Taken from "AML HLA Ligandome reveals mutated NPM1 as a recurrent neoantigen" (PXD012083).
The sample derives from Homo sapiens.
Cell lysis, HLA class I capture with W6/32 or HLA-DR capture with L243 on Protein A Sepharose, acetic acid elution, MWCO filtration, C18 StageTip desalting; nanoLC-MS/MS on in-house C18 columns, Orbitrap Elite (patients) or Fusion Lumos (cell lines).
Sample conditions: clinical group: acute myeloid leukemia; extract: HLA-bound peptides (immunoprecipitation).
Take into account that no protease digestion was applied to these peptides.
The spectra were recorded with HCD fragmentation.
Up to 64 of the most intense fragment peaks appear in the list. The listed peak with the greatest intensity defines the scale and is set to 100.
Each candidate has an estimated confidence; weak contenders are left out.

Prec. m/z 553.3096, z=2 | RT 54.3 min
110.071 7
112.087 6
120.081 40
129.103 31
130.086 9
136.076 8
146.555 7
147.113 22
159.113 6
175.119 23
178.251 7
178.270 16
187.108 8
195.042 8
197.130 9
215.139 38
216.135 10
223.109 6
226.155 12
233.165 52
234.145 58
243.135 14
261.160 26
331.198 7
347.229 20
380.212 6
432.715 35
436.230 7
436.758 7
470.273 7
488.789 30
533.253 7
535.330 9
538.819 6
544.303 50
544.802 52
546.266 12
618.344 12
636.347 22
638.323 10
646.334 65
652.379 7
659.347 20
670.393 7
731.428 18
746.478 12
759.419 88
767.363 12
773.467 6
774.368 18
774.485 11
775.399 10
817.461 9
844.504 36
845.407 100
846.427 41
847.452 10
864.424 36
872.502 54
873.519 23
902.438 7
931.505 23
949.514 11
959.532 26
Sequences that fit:
1. ELARSLFNR: high, 99%
Elemental formula: C48H80N16O14
Precursor mass error: +0.6 ppm
Share of listed intensity explained: 27%
Bonds covered: 6 of 8
Fragment annotation: y1 (175.119), y3 (436.230), y5 (636.347), y8^2+ (488.789), b2 (243.135), b4 (470.273), b6 (670.393), b7 (817.461), b8 (931.505), y5-H2O (618.344), y8-NH3 (959.532), b6-H2O (652.379), a2 (215.139), precursor-H2O^2+ (544.303), precursor-NH3^2+ (544.802), immonium R-NH3 (112.087), immonium F (120.081)